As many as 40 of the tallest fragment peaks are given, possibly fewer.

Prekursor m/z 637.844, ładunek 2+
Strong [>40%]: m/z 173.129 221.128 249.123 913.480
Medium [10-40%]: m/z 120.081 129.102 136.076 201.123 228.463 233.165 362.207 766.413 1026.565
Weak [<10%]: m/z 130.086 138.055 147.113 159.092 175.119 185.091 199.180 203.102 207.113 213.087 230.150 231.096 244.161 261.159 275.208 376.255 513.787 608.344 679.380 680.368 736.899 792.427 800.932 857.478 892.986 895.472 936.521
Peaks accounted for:
  221.128 a2
  249.123 b2
  913.480 y8
  766.413 y7
  1026.565 y9
  129.102 y1-H2O
  120.081 immonium F
  233.165 int FL-CO
  362.207 b3
  147.113 y1
  679.380 y6
  230.150 int TK
  376.255 y3
  608.344 y5
  130.086 y1-NH3
  261.159 int FL
  895.472 y8-H2O
  275.208 y2
  513.787 y9++
Best match: TFLFSATMTKK - very strong, 99%
Modified residues: none; Calculated monoisotopic mass: 1273.6740 Da; Explained intensity: 71%; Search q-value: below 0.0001; Protein match: Probable ATP-dependent RNA helicase DDX47 (DDX47, Q9H0S4); Stretches of unproven order: T1-F2, T7-M8

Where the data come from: The sample derives from Homo sapiens. Recorded for this sample: strain: HEK-293T; material: nuclear extract; extract: mNeonGreen-Trap immunoprecipitation. The sample was digested using trypsin. Precursors were fragmented using HCD; instrument: Orbitrap Exploris 480.